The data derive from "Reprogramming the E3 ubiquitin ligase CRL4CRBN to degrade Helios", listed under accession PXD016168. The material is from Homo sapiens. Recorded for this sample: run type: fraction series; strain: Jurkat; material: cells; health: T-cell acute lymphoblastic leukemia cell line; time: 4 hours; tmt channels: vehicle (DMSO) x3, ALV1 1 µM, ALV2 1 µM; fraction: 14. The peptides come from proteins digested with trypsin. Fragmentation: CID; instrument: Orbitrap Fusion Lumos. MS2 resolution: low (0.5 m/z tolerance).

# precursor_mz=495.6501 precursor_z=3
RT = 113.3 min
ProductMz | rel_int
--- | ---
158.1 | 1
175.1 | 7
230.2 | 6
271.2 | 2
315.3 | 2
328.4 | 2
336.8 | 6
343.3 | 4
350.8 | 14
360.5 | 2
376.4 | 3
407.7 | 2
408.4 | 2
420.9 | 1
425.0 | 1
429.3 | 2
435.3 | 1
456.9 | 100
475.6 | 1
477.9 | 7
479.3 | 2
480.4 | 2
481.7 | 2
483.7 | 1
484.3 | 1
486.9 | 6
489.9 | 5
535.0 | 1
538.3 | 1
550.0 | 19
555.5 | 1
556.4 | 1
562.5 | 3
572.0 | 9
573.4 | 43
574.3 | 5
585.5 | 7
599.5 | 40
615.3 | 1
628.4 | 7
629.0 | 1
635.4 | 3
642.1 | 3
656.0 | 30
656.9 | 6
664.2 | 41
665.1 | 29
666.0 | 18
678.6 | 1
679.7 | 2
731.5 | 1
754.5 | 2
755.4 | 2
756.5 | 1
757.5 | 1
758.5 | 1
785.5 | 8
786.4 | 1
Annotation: y1 (175.1) | y2-NH3 (271.2) | b1 (343.3) | b2++ (350.8) | b4++ (456.9) | parent-H2O+++ (489.9) | b5++ (550.0) | y7++ (572.0) | y4 (573.4) | y4 isotope (574.3) | b6++ (599.5) | b7++ (656.0) | y6 (785.5) | y6 isotope (786.4)
Possible peptides:
* (tmt)-LK(tmt)PDWVLR | 99%
Theoretical neutral mass: 1483.9281 Da
Share of listed intensity explained: 61%
Backbone bonds with an ion: 6 of 7